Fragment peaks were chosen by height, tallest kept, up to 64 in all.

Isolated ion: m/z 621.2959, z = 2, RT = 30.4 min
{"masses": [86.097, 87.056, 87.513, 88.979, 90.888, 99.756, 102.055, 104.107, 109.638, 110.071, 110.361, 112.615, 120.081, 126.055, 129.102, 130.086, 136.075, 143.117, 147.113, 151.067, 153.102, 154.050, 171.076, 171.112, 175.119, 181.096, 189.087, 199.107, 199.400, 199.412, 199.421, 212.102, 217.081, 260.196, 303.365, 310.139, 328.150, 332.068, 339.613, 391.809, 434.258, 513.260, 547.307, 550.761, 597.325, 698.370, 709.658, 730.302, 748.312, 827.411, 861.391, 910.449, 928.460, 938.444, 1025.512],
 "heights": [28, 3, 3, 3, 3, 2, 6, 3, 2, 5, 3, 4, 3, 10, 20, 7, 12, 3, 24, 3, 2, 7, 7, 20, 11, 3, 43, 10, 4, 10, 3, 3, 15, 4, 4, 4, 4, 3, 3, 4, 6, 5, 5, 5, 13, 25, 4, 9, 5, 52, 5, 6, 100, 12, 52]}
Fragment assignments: imm(L/I) at 86.097; imm(E) at 102.055; y(1)-H2O at 129.102; y(1)-NH3 at 130.086; imm(Y) at 136.075; y(1) at 147.113; internal PT-CO at 171.112; internal PT-H2O at 181.096; a(2) at 189.087; internal PT at 199.107; b(2) at 217.081; y(2) at 260.196; internal EPT-H2O at 310.139; internal EPT at 328.150; y(4) at 434.258; y(9)++ at 513.260; y(5) at 597.325; y(6) at 698.370; y(7) at 827.411; y(8)-H2O at 910.449; y(8) at 928.460; y(9) at 1025.512
Likeliest peptide: SEPTETYSSIK (0.99)
Formula: C53H84N12O22
Monoisotopic mass: 1240.5823 Da
Matched intensity: 75%
Bond coverage: 8 of 10
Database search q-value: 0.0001
Organism: Schistosoma mansoni
Neutral mass: 1240.577 Da

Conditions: The sample was obtained from Schistosoma mansoni. Recorded for this sample: material: esophageal fragment of adult worm; time: adult, 45 days after mouse infection. The digestion used trypsin. Acquired on Q Exactive HF.